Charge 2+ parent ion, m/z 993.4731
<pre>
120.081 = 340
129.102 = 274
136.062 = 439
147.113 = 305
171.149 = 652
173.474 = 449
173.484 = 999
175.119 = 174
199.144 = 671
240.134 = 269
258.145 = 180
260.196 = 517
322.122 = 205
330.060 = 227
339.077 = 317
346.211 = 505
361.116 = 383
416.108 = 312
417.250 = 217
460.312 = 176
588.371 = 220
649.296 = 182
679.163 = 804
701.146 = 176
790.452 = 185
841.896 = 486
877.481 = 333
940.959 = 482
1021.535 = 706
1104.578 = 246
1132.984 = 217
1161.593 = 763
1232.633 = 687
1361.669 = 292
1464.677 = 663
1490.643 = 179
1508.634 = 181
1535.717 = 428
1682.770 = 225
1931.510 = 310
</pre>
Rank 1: VVFAC[Carbamidomethyl]EAGMGSSAMGASILK
Assignment confidence: secure, 99%
Modified residues: carbamidomethylation on C5
Chemical formula: C84H140N22O27S3
Share of listed intensity explained: 37%
Backbone bonds with an ion: 10 of 19
Protein's organism: Alicyclobacillus acidoterrestris
Stretches of unproven order: C5-M9, G10-S11, A13-M14, G15-A16, S17-I18
Marked peaks:
ion	m/z
y11	1021.535
b2	199.144
a2	171.149
y2	260.196
b3	346.211
internal AC[Carbamidomethyl]E	361.116
F immonium	120.081
y9	877.481
y1	147.113
y1-H2O	129.102
y6	588.371
b4	417.250
y8	790.452
b16-H2O	1508.634
y4	460.312

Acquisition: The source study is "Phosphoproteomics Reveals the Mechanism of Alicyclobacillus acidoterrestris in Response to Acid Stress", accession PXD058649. The biological source of the sample is Alicyclobacillus acidoterrestris. Sample details: material: cells; medium: AAM medium. Proteins were cut into peptides with trypsin. Acquired on Q Exactive HF with HCD.